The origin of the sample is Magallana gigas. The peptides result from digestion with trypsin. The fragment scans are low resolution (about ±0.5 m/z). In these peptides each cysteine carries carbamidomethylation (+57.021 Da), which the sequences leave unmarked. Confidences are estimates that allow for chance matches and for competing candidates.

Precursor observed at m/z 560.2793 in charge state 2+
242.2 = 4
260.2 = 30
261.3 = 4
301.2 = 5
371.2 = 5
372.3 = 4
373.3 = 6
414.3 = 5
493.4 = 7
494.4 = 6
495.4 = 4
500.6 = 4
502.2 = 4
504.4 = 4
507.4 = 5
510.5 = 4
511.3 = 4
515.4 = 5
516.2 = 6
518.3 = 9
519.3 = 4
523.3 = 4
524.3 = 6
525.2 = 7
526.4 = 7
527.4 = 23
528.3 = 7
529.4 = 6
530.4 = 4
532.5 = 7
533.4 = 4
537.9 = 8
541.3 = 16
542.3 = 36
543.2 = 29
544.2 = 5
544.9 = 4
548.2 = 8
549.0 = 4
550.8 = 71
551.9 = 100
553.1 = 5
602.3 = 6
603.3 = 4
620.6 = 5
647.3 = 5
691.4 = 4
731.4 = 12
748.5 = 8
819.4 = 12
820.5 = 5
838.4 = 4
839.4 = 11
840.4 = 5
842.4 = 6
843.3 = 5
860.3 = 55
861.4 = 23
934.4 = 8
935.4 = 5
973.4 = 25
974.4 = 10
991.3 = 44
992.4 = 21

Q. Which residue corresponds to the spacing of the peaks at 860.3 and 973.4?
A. With a residue mass of 113.1, leucine or isoleucine (L/I) matches the gap of 113.1.

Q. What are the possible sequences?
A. KGDATEEEIK
P(correct): 99%

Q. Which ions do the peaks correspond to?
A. 242.2 = y2-H2O, 260.2 = y2, 301.2 = b3, 371.2 = y3-H2O, 518.3 = y4, 519.3 = y4 isotope, 550.8 = prec-H2O^2+, 602.3 = b6, 647.3 = y5, 731.4 = b7 or y6-NH3, 748.5 = y6, 819.4 = y7, 820.5 = y7 isotope, 860.3 = b8, 861.4 = b8 isotope, 934.4 = y8, 935.4 = y8 isotope, 973.4 = b9, 991.3 = y9, 992.4 = y9 isotope

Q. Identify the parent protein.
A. 60S ribosomal protein L13 (CGI_10022234, K1Q6G5), residues 136 to 145 (not unique: other genes encoding it, 5).

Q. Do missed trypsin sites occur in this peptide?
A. Missed sites: 1, after K1.

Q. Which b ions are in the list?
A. b3, b6, b8 and b9.

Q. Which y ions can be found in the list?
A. y2, y4, y5, y6, y7, y8 and y9.